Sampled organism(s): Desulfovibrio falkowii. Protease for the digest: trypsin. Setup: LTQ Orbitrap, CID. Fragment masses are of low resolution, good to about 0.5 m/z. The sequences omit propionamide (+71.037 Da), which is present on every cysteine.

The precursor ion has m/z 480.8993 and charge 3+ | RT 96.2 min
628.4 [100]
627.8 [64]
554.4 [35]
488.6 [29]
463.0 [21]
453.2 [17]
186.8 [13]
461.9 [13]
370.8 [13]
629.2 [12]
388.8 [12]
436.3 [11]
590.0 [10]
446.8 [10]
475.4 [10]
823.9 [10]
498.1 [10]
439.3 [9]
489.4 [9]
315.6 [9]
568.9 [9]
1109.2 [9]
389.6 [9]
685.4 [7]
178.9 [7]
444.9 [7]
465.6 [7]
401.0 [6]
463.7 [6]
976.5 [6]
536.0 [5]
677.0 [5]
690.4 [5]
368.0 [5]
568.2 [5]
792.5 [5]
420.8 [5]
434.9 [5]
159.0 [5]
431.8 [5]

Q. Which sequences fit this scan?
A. ADFMALDDTKWK
Reliability: firm
Other candidates: none

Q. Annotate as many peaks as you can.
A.
453.2 y7 2+
488.6 y8 2+
554.4 y9 2+
627.8 y10 2+
685.4 y11 2+
792.5 y6
976.5 y8

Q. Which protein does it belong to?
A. Adenylyl-sulfate reductase subunit alpha (aprA, A0ABQ0E4A1), residues 624 to 635.

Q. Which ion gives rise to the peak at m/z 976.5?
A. Identity of m/z 976.5: y8 - the last 8 residues (ALDDTKWK), charge 1+.

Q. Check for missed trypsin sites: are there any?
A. The sequence shows 1: after K10.